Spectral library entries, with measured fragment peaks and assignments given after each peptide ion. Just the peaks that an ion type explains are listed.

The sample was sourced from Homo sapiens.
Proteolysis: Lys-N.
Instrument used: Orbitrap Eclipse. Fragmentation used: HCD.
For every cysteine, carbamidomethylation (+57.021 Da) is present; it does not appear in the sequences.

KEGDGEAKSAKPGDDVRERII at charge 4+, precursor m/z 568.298
393.252,1000 y6(2+);
585.316,652 y10(2+);
728.399,500 y13(2+);
714.697,323 y20(3+);
671.681,270 y19(3+);
564.292,244 prec-NH3(4+) 13C;
564.042,219 prec-NH3(4+);
684.880,157 y12(2+);
743.340,146 b15(2+);
649.366,118 y11(2+);
614.334,104 y17(3+);
450.767,103 y7(2+);
792.438,86 y14(2+);
827.963,83 y15(2+);
552.310,82 y15(3+);
687.291,74 b7;
240.133,72 b2-H2O;
734.832,68 b15-NH3(2+);
385.135,58 internal PGDD;
551.780,55 b11(2+) 13C;
200.139,55 internal AK;
551.282,55 b11(2+);
815.382,53 b8;
485.934,50 y13(3+);
719.885,49 y13-NH3(2+);
616.263,49 b6;
973.462,39 b10;
1152.596,37 y10-NH3
P(correct): 0.99